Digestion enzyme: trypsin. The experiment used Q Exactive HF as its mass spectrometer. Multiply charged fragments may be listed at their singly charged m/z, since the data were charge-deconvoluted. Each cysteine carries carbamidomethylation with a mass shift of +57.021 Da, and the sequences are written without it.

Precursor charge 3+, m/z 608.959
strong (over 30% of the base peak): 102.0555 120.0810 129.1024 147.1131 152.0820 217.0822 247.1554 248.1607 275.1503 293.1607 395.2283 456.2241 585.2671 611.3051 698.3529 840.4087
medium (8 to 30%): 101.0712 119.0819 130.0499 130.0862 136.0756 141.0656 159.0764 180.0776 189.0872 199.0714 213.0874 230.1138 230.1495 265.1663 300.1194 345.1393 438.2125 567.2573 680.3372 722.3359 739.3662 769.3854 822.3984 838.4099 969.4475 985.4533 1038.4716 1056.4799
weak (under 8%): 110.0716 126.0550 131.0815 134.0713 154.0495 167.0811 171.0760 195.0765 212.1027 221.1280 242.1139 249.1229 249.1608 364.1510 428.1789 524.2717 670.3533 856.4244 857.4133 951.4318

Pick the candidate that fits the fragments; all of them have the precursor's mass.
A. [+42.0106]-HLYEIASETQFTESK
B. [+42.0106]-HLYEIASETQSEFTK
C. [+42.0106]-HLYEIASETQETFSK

Choice B, [+42.0106]-HLYEIASETQSEFTK. Compare the matched b and y ions: 14 for A, 17 for B and 14 for C.

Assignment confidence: 90%
Peak identities:
585.2671  b4
152.0820  a1
293.1607  b2
698.3529  b5
102.0555  imm E
611.3051  y5
275.1503  b2-H2O
840.4087  y7
248.1607  y2
456.2241  b3
120.0810  imm F
147.1131  y1
217.0822  internal-SE
395.2283  y3
129.1024  y1-H2O
769.3854  b6
130.0862  y1-NH3
189.0872  internal-SE-CO
265.1663  a2
838.4099  b7-H2O
199.0714  internal-SE-H2O
567.2573  b4-H2O
722.3359  y6-NH3
230.1138  internal-TQ
739.3662  y6
1056.4799  y9
680.3372  b5-H2O
101.0712  imm Q
438.2125  b3-H2O
180.0776  b1
1038.4716  y9-H2O
136.0756  imm Y
969.4475  y8
230.1495  y2-H2O
159.0764  internal-AS
345.1393  internal-QSE
985.4533  b8
141.0656  internal-AS-H2O
822.3984  y7-H2O
670.3533  a5
524.2717  y4
249.1229  internal-FT
131.0815  internal-AS-CO
212.1027  internal-TQ-H2O
951.4318  y8-H2O
110.0716  imm H
364.1510  internal-SEF
221.1280  internal-FT-CO
856.4244  b7